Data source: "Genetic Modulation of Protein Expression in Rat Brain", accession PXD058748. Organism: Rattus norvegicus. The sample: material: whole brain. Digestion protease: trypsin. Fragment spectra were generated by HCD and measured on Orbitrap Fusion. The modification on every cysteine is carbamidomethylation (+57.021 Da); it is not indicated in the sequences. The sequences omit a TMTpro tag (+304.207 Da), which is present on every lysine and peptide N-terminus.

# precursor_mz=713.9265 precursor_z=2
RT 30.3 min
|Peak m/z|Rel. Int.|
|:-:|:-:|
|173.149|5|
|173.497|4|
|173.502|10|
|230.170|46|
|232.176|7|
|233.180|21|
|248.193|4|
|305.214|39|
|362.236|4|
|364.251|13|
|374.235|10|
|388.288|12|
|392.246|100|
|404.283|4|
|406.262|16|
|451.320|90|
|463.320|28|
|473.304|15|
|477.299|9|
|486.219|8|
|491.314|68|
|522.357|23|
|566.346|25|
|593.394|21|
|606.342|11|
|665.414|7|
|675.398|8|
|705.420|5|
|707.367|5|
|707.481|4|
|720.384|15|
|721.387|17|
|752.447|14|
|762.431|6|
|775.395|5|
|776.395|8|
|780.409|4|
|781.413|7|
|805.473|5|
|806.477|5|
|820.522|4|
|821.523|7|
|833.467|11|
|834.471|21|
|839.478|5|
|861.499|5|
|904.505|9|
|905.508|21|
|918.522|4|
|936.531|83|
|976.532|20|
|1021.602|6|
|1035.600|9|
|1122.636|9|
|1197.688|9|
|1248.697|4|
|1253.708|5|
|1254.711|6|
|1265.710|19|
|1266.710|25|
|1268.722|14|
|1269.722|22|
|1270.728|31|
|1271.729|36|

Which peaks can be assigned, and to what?
451.32: y1 +K
566.35: y2 +D
665.41: y3 +V
752.45: y4 +S
839.48: y5 +S
936.53: y6 +P
1035.60: y7 +V
392.25: b1 +S
491.31: b2 +V
675.40: b4 +PS
762.43: b5 +S
861.50: b6 +V
976.53: b7 +D
918.52: y6-H2O
473.30: b2-H2O
364.25: a1
463.32: a2
486.22: PSSVD internal
305.21: cleaved tag

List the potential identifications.
SVPSSVDK - 0.99

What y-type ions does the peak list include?
y1, y2, y3, y4, y5, y6 and y7.

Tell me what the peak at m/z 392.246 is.
m/z 392.246 is identified as b1, representing the first residue (S), charge 1+.